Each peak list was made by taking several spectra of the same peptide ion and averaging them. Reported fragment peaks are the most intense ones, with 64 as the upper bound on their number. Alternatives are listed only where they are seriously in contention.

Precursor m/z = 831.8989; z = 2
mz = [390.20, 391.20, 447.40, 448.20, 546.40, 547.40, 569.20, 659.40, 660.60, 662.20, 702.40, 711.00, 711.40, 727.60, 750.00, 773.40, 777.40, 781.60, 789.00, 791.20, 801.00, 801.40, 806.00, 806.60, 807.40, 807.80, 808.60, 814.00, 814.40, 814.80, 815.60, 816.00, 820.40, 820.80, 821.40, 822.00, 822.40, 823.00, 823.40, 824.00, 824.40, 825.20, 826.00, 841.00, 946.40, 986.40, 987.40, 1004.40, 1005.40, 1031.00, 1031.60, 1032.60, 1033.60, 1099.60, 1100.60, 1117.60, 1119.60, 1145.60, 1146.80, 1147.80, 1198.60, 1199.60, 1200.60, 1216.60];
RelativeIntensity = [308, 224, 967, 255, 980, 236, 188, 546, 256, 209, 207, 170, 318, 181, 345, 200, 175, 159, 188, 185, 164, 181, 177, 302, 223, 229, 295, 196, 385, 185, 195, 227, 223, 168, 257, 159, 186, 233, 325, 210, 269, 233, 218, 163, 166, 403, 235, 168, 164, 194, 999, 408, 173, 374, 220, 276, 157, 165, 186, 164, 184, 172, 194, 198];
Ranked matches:
- EIC(+57.02)DNPQFIVGGASR: high
PTMs: carbamidomethylation on C3
Formula: C70H111N21O24S
Backbone bonds with an ion: 8 of 14
Marked peaks: 390.20 = y4; 447.40 = y5; 448.20 = y5 isotope; 546.40 = y6; 547.40 = y6 isotope; 659.40 = y7; 660.60 = y7 isotope; 711.00 = y13++; 806.60 = y8; 823.00 = p-H2O++; 986.40 = b8-H2O; 987.40 = b8-H2O isotope; 1004.40 = b8; 1031.60 = y10; 1032.60 = y10 isotope; 1099.60 = b9-H2O; 1117.60 = b9; 1145.60 = y11; 1198.60 = b10-H2O; 1216.60 = b10

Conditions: Biological source: Danio rerio. Dissociation method: CID. The fragment scans are low resolution (about ±0.5 m/z).